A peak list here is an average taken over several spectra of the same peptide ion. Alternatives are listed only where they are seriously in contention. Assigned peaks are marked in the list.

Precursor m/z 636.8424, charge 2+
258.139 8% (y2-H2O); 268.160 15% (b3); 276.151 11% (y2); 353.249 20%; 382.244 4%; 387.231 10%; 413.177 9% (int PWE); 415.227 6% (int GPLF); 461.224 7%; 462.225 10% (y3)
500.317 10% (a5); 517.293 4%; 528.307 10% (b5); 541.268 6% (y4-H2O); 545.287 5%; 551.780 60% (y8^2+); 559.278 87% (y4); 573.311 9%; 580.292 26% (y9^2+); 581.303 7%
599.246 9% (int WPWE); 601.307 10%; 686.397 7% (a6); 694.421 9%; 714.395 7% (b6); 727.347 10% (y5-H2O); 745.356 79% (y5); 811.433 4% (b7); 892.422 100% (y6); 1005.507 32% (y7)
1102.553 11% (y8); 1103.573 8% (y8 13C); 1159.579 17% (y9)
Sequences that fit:
1. LGPLFWPWEK (99%)
Elemental formula: C66H89N13O13 | Monoisotopic mass: 1271.6703 Da | Matched intensity: 87%

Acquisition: The sample was taken from Zea mays. Precursors were fragmented using CID.